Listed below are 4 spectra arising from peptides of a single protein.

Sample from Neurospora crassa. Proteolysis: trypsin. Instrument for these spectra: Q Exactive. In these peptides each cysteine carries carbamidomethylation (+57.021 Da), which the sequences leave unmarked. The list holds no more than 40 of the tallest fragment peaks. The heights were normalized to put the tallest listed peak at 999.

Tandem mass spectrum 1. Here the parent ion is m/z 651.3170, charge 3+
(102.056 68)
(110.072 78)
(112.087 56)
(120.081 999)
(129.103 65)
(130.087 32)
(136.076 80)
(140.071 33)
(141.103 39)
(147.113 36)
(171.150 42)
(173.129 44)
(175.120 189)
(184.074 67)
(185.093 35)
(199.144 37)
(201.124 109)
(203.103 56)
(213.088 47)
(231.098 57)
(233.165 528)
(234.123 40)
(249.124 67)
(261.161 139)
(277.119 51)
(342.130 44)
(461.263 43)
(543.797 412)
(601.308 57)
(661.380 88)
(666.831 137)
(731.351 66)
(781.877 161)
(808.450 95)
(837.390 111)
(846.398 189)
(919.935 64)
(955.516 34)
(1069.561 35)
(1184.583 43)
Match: LFETEMDNFFSLFRR
Estimated confidence: 99%
Close rivals: none in contention
Fragment matches:
m/z 102.056: immonium E
m/z 112.087: immonium R-NH3
m/z 120.081: immonium F
m/z 173.129: internal SL-CO
m/z 175.120: y1
m/z 201.124: internal SL
m/z 203.103: internal ET-CO
m/z 213.088: internal ET-H2O
m/z 231.098: internal ET
m/z 233.165: a2
m/z 249.124: internal FE-CO
m/z 261.161: b2
m/z 277.119: internal FE
m/z 461.263: y3-NH3
m/z 543.797: y8(2+)
m/z 601.308: y9(2+)
m/z 661.380: y5-NH3
m/z 666.831: y10(2+)
m/z 731.351: y11(2+)
m/z 781.877: y12(2+)
m/z 808.450: y6-NH3
m/z 837.390: y13-H2O(2+)
m/z 846.398: y13(2+)
m/z 919.935: y14(2+)
m/z 955.516: y7-NH3
m/z 1069.561: y8-NH3
m/z 1184.583: y9-NH3

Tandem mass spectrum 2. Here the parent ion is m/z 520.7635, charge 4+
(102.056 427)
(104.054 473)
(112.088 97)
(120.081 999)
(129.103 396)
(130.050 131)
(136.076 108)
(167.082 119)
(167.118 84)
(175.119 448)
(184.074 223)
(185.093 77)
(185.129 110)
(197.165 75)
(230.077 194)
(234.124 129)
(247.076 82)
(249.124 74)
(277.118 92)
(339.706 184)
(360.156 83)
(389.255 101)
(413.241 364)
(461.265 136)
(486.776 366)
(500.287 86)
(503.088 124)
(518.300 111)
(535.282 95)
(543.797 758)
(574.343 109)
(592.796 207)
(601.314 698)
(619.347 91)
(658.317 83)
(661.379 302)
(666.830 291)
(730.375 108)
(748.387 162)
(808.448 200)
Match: KLFETEMDNFFSLFRR
Estimated confidence: 99%
Close rivals: none in contention
Fragment matches:
m/z 102.056: immonium E
m/z 104.054: immonium M
m/z 112.088: immonium R-NH3
m/z 120.081: immonium F
m/z 175.119: y1
m/z 230.077: internal DN
m/z 247.076: internal MD
m/z 249.124: internal FE-CO
m/z 277.118: internal FE
m/z 339.706: y5(2+)
m/z 389.255: b3
m/z 413.241: y6(2+)
m/z 461.265: y3-NH3
m/z 486.776: y7(2+)
m/z 500.287: b4-H2O
m/z 518.300: b4
m/z 535.282: y8-NH3(2+)
m/z 543.797: y8(2+)
m/z 574.343: y4-NH3
m/z 592.796: y9-NH3(2+)
m/z 601.314: y9(2+)
m/z 619.347: b5
m/z 658.317: y10-NH3(2+)
m/z 661.379: y5-NH3
m/z 666.830: y10(2+)
m/z 730.375: b6-H2O
m/z 748.387: b6
m/z 808.448: y6-NH3

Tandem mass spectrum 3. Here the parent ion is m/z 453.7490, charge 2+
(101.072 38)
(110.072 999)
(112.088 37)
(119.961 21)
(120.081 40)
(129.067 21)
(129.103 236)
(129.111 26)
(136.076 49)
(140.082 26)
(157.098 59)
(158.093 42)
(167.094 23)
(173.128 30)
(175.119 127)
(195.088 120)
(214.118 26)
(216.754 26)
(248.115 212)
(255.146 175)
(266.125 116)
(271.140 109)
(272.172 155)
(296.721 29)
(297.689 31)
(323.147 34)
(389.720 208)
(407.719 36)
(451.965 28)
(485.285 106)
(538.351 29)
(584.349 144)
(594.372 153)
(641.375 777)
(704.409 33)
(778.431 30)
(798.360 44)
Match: GAHGVNVPR
Estimated confidence: 99%
Close rivals: none in contention
Fragment matches:
m/z 101.072: a2
m/z 110.072: immonium H
m/z 112.088: immonium R-NH3
m/z 129.067: b2
m/z 129.103: internal GV-CO
m/z 157.098: internal GV
m/z 158.093: y1-NH3
m/z 167.094: internal HG-CO
m/z 175.119: y1
m/z 195.088: internal HG
m/z 214.118: internal VN
m/z 248.115: b3-H2O
m/z 255.146: y2-NH3
m/z 266.125: b3
m/z 271.140: internal GVN
m/z 272.172: y2
m/z 323.147: b4
m/z 389.720: y7(2+)
m/z 485.285: y4
m/z 584.349: y5
m/z 641.375: y6
m/z 778.431: y7

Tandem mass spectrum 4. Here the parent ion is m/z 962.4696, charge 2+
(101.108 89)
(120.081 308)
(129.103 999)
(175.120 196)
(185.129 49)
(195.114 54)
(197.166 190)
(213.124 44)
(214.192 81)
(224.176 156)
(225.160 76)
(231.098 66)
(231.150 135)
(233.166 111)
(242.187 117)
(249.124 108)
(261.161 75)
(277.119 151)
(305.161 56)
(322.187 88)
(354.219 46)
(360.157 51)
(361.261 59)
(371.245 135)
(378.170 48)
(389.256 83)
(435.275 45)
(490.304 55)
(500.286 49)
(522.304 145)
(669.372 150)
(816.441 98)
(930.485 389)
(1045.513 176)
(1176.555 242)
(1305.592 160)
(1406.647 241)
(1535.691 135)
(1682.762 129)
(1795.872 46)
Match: KLFETEMDNFFSLFR
Estimated confidence: 99%
Close rivals: none in contention
Fragment matches:
m/z 101.108: a1
m/z 120.081: immonium F
m/z 175.120: y1
m/z 214.192: a2
m/z 224.176: b2-H2O
m/z 225.160: b2-NH3
m/z 231.098: internal ET
m/z 233.166: internal LF-CO
m/z 242.187: b2
m/z 249.124: internal FE-CO
m/z 261.161: internal LF
m/z 277.119: internal FE
m/z 305.161: y2-NH3
m/z 322.187: y2
m/z 360.157: internal FET-H2O
m/z 361.261: a3
m/z 371.245: b3-H2O
m/z 378.170: internal FET
m/z 389.256: b3
m/z 435.275: y3
m/z 500.286: b4-H2O
m/z 522.304: y4
m/z 669.372: y5
m/z 816.441: y6
m/z 930.485: y7
m/z 1045.513: y8
m/z 1176.555: y9
m/z 1305.592: y10
m/z 1406.647: y11
m/z 1535.691: y12
m/z 1682.762: y13

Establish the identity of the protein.
UTP--glucose-1-phosphate uridylyltransferase (NCU02797, Q7SEL5).

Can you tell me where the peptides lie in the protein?
KLFETEMDNFFSLFR (66-80), KLFETEMDNFFSLFRR (66-81), LFETEMDNFFSLFRR (67-81), GAHGVNVPR (395-403).

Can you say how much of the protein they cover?
Covered residues: 25/521 (5%).